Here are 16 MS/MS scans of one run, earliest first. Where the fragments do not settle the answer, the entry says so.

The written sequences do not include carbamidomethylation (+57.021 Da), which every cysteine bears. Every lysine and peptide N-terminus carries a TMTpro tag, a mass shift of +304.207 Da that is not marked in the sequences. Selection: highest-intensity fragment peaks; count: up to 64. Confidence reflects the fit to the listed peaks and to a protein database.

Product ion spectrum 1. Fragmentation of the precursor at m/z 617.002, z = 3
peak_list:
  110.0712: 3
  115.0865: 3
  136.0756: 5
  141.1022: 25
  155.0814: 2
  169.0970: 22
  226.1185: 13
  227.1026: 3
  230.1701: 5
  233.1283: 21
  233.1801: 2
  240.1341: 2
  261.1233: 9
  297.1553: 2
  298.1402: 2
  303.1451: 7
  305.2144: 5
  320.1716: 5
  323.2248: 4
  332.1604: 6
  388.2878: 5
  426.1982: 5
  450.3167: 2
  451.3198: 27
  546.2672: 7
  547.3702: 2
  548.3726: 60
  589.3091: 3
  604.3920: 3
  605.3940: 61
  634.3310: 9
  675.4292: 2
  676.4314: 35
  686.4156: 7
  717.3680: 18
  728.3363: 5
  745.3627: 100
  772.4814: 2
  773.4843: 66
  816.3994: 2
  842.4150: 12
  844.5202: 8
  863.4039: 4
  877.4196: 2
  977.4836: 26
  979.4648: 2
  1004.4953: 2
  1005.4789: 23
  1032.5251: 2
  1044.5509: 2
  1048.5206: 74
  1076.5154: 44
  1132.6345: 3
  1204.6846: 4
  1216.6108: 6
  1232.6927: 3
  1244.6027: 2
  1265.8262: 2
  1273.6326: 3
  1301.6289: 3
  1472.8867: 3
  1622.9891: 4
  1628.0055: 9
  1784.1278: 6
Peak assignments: 451.3198 -> y1 +K, 548.3726 -> y2 +P, 676.4314 -> y3 +Q, 1301.6289 -> b7, 1273.6326 -> a7, 305.2144 -> tag ion
Proposed peptide: FEFECRQPK
Conf.: 25%
Neutral mass: 1847.984 Da

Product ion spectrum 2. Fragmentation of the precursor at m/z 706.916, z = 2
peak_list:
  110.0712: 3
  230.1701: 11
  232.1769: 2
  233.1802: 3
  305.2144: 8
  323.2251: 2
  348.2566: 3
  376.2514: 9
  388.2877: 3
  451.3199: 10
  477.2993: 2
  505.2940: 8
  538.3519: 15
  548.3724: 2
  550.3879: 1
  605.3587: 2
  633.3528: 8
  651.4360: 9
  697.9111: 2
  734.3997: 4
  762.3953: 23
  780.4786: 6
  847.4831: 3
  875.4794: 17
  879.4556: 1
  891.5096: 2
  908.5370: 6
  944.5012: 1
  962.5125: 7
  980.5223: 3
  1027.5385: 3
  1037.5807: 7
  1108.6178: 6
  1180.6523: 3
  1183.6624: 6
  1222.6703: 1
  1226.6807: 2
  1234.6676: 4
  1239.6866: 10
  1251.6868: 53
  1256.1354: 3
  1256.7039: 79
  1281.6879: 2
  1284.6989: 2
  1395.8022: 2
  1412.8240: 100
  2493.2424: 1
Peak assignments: 451.3199 -> y1 +K, 538.3519 -> y2 +S, 651.4360 -> y3 +I, 780.4786 -> y4 +E, 908.5370 -> y5 +Q, 1037.5807 -> y6 +E, 376.2514 -> b1 +A, 505.2940 -> b2 +E, 633.3528 -> b3 +Q, 762.3953 -> b4 +E, 875.4794 -> b5 +I, 962.5125 -> b6 +S, 891.5096 -> y5-NH3, 944.5012 -> b6-H2O, 348.2566 -> a1, 477.2993 -> a2, 605.3587 -> a3, 734.3997 -> a4, 847.4831 -> a5, 697.9111 -> parent-H2O^2, 1412.8240 -> parent, 305.2144 -> tag ion
Proposed peptide: AEQEISK
Conf.: 98%
Theoretical neutral mass: 1411.8168 Da
Share of listed intensity explained: 55%
Cleavages seen: 6 of 6
Neutral mass: 1411.817 Da
Order taken from the database: none

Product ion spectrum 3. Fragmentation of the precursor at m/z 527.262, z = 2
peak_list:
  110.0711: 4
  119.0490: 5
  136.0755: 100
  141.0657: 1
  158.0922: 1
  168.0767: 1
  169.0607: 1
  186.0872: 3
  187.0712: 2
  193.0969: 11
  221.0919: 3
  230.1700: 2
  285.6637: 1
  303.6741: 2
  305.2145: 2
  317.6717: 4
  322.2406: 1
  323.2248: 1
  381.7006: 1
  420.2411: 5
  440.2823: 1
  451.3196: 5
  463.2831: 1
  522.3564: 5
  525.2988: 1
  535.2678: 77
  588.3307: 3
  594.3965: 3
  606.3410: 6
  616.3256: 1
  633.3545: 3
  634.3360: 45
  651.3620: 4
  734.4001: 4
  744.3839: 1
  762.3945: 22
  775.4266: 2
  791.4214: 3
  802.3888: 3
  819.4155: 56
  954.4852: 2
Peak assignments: -
Proposed peptide: unidentified
Neutral mass: 1052.509 Da

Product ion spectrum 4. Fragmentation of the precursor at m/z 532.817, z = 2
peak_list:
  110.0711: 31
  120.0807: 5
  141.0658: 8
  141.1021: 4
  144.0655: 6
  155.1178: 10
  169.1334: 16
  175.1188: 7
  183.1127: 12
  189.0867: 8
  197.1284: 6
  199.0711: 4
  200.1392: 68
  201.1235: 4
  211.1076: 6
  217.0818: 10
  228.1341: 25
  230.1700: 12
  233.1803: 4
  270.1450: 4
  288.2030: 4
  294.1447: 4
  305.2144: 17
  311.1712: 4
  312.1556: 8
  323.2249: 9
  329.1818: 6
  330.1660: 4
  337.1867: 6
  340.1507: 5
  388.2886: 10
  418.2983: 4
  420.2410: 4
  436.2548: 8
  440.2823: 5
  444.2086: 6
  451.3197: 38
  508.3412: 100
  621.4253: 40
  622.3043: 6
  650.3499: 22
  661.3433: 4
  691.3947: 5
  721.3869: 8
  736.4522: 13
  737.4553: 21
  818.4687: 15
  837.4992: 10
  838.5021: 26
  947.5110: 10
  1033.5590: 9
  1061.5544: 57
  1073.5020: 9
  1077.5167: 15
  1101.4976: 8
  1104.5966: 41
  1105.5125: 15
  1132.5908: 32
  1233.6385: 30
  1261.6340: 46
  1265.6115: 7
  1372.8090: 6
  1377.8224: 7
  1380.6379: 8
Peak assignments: -
Proposed peptide: no confident match
Neutral mass: 1063.619 Da

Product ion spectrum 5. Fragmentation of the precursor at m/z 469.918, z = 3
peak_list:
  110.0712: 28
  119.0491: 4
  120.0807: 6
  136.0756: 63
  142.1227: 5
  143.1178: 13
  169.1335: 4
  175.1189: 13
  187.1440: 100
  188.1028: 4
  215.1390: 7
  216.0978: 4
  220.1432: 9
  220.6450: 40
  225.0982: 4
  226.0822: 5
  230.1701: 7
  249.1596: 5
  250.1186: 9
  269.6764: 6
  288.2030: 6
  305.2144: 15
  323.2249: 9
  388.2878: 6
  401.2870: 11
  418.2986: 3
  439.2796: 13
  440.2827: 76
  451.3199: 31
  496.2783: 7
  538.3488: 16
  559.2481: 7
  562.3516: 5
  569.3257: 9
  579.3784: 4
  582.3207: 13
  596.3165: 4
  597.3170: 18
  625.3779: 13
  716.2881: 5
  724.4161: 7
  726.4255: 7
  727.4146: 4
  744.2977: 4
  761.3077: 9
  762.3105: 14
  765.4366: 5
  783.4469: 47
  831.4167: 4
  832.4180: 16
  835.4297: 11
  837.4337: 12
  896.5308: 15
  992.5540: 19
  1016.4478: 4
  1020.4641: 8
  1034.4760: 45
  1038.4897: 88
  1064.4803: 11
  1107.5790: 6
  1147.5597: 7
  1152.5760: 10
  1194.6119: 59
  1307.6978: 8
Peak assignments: -
Proposed peptide: none found
Neutral mass: 1406.732 Da

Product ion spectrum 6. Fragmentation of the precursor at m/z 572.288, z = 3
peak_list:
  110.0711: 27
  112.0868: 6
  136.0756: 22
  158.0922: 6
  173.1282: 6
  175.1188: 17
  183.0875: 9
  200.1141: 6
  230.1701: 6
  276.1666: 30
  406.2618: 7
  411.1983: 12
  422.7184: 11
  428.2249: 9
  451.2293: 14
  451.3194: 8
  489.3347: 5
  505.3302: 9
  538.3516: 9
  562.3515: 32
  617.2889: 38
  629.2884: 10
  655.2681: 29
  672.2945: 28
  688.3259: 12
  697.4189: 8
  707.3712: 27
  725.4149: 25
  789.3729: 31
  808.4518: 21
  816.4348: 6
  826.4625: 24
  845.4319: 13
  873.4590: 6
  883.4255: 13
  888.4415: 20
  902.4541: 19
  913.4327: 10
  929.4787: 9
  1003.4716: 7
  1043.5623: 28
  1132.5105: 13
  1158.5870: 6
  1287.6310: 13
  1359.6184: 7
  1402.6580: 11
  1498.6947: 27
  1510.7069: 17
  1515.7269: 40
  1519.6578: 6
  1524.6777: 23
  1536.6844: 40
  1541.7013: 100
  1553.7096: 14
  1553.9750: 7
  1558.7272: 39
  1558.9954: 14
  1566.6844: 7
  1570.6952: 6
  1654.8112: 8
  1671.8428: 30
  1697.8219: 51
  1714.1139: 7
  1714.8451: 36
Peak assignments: -
Proposed peptide: none found
Neutral mass: 1713.842 Da

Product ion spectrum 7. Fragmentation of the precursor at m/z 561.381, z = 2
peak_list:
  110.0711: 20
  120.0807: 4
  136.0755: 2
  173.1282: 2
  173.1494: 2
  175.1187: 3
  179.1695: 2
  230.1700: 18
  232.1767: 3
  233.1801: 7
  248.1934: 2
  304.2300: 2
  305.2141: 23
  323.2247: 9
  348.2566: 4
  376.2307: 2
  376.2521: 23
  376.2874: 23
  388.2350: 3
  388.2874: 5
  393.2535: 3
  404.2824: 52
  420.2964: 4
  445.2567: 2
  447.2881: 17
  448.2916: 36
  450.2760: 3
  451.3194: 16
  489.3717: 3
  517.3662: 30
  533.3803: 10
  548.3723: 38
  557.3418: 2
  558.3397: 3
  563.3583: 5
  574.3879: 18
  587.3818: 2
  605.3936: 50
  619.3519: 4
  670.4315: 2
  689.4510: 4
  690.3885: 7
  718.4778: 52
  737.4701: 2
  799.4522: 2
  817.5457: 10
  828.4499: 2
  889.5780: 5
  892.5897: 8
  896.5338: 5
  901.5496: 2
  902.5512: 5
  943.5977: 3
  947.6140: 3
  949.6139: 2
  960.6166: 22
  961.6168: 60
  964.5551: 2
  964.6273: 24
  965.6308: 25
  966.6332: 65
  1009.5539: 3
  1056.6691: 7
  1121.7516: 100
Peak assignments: -
Proposed peptide: not identified
Neutral mass: 1120.747 Da

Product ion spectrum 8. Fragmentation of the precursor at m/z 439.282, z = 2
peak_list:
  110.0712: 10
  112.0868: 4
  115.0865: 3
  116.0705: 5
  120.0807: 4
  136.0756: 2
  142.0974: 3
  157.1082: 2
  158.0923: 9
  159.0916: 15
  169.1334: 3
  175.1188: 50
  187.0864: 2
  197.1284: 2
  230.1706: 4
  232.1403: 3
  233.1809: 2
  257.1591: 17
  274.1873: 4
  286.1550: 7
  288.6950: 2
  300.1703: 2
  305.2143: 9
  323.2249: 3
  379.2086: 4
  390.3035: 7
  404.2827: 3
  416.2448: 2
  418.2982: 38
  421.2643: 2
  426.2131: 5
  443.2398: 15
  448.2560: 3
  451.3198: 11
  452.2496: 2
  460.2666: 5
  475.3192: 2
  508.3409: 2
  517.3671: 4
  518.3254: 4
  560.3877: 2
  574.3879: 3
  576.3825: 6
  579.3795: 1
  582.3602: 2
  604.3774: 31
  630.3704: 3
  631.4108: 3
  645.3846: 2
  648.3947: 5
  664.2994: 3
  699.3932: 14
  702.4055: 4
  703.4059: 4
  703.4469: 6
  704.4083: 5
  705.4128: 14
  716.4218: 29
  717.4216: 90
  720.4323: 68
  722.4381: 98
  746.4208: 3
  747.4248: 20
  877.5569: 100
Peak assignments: -
Proposed peptide: unknown
Neutral mass: 876.549 Da

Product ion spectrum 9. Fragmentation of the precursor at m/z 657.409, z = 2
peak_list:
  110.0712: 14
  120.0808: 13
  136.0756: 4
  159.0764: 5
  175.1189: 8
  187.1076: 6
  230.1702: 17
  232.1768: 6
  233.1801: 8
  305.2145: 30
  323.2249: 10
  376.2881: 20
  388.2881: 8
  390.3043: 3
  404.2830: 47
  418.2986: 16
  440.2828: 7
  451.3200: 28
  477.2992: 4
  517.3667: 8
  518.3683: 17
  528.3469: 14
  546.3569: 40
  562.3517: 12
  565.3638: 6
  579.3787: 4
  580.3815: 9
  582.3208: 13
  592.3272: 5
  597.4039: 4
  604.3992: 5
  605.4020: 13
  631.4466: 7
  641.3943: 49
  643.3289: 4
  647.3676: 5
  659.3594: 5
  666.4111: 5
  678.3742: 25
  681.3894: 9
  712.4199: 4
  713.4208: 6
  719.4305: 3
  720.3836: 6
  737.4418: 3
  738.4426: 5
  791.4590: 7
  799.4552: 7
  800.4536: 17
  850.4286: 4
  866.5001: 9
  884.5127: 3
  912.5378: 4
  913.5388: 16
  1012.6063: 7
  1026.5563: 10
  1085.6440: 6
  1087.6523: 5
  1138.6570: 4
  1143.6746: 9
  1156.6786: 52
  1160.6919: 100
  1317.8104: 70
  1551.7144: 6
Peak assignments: -
Proposed peptide: unassigned
Neutral mass: 1312.803 Da

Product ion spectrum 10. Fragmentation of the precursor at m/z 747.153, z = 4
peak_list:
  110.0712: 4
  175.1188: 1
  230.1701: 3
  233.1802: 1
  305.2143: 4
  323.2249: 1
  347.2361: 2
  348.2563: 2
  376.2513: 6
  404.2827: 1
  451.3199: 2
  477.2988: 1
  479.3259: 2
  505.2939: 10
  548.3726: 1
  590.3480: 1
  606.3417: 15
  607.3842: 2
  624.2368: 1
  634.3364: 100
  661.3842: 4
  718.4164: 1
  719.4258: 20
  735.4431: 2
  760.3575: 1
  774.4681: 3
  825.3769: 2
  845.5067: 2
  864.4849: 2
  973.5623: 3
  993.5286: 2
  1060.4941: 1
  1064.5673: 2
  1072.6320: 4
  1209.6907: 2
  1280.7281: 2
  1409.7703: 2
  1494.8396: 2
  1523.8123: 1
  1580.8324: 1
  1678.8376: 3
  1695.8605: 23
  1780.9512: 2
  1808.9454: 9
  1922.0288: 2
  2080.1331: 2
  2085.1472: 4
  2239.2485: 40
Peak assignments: -
Proposed peptide: unknown
Neutral mass: 2984.583 Da

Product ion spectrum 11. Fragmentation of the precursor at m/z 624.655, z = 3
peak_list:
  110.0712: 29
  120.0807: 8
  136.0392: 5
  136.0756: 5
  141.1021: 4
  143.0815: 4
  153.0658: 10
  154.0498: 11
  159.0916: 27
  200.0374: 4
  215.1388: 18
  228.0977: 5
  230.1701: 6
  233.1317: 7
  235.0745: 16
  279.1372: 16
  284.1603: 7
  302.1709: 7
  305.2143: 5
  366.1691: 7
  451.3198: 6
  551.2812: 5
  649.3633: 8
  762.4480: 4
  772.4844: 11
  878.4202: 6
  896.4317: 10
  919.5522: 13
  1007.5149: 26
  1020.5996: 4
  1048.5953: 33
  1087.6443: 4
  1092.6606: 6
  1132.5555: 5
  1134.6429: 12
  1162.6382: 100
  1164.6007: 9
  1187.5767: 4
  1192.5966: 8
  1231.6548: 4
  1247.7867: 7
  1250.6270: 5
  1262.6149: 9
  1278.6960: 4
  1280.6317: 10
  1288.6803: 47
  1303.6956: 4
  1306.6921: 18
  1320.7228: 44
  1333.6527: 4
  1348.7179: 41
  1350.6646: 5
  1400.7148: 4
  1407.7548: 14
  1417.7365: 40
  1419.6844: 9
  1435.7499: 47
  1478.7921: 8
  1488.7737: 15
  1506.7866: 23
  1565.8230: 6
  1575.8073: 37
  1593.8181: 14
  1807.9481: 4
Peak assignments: -
Proposed peptide: unassigned
Neutral mass: 1870.943 Da

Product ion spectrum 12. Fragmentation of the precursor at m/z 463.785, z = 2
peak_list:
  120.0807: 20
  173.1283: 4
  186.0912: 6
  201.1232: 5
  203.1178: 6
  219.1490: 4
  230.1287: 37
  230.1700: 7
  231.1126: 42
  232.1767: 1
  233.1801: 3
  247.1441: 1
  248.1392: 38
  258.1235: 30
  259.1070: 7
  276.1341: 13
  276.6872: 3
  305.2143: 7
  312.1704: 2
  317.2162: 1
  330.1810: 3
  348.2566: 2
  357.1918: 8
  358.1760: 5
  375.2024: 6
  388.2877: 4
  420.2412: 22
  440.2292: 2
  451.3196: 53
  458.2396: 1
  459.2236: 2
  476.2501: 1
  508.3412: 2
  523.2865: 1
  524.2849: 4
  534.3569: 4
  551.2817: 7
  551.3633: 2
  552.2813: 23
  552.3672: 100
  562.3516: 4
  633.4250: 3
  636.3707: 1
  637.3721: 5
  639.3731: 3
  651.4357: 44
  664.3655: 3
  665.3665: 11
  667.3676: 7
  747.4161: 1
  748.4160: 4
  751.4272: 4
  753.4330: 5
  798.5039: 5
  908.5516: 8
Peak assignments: -
Proposed peptide: unidentified
Neutral mass: 925.555 Da

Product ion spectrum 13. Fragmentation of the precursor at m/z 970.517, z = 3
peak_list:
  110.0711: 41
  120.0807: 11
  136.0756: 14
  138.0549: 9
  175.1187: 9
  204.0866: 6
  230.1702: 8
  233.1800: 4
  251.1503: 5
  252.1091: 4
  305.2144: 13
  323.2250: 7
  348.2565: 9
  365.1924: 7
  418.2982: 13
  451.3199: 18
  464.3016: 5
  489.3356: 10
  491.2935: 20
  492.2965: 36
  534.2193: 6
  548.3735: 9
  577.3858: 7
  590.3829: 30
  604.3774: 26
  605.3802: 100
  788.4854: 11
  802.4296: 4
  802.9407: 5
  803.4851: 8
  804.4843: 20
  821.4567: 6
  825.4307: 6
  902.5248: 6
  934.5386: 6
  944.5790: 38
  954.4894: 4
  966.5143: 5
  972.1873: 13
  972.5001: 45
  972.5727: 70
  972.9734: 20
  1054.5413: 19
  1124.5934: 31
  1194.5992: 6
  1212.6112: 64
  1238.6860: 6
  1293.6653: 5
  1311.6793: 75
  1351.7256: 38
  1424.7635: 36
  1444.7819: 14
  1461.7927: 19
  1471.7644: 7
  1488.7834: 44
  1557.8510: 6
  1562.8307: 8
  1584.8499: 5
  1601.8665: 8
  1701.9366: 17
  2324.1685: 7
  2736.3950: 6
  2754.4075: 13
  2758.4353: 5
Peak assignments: -
Proposed peptide: no peptide assigned
Neutral mass: 2908.529 Da

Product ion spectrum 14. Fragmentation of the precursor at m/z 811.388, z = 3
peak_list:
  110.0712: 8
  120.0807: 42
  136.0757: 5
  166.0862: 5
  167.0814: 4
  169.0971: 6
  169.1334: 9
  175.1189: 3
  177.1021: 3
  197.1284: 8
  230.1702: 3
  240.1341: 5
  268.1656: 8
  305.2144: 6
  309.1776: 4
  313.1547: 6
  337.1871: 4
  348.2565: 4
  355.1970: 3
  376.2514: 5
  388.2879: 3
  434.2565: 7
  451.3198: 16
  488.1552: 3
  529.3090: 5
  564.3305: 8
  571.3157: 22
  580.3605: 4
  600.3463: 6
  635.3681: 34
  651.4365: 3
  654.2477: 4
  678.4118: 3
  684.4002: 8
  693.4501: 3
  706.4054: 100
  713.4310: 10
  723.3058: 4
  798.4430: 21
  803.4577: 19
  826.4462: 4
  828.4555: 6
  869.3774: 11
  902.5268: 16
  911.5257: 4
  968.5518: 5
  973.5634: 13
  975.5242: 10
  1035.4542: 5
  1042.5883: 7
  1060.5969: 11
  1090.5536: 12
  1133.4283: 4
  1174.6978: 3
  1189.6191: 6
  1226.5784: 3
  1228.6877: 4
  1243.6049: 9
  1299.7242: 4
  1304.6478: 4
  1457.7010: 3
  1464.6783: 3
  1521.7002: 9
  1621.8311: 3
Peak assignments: -
Proposed peptide: no peptide assigned
Neutral mass: 2431.142 Da

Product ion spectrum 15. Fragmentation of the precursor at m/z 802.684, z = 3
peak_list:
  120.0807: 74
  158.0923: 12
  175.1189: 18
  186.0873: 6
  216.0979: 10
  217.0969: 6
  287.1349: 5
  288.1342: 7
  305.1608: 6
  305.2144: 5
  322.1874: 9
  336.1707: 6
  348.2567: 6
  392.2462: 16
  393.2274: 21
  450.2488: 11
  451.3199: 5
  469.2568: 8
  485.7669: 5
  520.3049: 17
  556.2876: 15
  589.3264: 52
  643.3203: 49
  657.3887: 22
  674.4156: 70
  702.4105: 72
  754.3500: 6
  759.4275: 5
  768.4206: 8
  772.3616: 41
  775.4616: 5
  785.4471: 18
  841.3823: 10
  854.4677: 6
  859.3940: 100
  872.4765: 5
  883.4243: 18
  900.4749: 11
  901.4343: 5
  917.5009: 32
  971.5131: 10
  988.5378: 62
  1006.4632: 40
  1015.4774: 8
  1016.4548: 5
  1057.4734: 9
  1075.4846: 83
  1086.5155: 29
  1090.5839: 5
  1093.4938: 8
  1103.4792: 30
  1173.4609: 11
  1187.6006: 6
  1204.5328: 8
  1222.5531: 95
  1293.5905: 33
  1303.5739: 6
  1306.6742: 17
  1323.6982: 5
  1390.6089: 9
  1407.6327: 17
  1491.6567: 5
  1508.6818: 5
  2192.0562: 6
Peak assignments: -
Proposed peptide: unidentified
Neutral mass: 2405.030 Da

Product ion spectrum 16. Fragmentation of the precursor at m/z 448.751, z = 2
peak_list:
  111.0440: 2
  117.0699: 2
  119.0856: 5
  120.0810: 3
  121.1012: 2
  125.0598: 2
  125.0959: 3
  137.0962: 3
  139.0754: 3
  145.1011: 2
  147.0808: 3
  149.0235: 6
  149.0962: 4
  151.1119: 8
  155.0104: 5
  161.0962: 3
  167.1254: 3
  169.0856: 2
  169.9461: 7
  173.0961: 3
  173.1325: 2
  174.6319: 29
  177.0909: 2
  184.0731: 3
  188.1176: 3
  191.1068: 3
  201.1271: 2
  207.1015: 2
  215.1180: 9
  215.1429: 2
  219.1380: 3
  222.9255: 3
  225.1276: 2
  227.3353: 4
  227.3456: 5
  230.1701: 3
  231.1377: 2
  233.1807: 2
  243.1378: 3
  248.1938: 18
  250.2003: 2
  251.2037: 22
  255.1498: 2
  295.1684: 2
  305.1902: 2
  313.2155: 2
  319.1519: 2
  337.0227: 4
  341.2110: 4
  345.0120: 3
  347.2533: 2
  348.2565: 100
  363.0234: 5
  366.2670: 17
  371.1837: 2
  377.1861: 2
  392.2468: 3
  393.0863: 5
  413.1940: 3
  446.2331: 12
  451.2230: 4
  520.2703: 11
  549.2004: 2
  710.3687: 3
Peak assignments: -
Proposed peptide: no reliable match
Neutral mass: 895.487 Da

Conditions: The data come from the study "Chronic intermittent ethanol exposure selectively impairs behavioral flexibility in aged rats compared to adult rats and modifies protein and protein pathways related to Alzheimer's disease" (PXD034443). The biological source of the sample is Rattus norvegicus. The sample: material: hippocampus; time: young adult (8 weeks old at start); tmt mix: ethanol gavage and water gavage rats; fraction: 18. For digestion, trypsin was used. Which instrument? Q Exactive HF.